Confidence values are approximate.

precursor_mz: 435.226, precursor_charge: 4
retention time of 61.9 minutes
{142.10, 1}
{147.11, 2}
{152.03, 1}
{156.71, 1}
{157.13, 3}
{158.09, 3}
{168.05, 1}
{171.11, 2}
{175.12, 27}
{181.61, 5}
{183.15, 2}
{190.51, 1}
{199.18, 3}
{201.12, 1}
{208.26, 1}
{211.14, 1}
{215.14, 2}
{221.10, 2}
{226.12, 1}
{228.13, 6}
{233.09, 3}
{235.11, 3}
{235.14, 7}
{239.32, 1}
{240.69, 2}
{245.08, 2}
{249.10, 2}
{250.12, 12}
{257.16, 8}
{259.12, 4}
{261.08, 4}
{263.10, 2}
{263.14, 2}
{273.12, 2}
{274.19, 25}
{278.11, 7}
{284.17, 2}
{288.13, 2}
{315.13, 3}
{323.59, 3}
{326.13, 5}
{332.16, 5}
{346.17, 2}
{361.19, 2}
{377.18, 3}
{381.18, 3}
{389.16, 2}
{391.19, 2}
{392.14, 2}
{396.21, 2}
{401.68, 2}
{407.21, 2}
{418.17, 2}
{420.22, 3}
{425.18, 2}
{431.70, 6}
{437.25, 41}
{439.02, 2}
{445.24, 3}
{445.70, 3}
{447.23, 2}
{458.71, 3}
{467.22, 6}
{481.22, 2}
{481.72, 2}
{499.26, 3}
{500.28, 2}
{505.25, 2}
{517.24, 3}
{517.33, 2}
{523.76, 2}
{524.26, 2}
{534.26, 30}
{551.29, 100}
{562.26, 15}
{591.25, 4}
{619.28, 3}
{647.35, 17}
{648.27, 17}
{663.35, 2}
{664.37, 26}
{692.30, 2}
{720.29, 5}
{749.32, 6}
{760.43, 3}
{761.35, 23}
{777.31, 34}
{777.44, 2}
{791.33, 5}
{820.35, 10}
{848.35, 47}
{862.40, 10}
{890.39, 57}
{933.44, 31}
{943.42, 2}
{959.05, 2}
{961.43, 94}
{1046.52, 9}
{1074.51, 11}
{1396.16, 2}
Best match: IGGDRFDEAIINYVR, 99%
Modified residues: none | Molecular formula: C77H120N22O24 | Share of listed intensity explained: 68% | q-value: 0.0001 | Neutral mass: 1736.875 Da | Order taken from the database: I1-G2, D4-R5, F6-D7
Ion assignments: 158.09: y1-NH3 | 171.11: b2 | 175.12: y1 | 228.13: b3 | 235.11: internal FD-CO | 235.14: internal YV-CO | 245.08: internal DE | 250.12: internal NY-CO | 257.16: y2-NH3 | 263.10: internal FD | 263.14: internal YV | 274.19: y2 | 278.11: internal NY | 377.18: internal NYV | 381.18: b7²⁺ | 391.19: internal INY | 392.14: internal FDE | 420.22: y3-NH3 | 437.25: y3 | 445.70: b8²⁺ | 481.22: b9²⁺ | 481.72: b9²⁺ isotope | 499.26: b5 | 534.26: y4-NH3 | 551.29: y4 | 647.35: y5-NH3 | 664.37: y5 | 760.43: y6-NH3 | 761.35: b7 | 862.40: a8 | 890.39: b8 | 933.44: a9 | 943.42: b9-H2O | 961.43: b9 | 1046.52: a10 | 1074.51: b10

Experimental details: The digestion used trypsin. The fragmentation method was HCD, and the measurements were made on Orbitrap Fusion Lumos.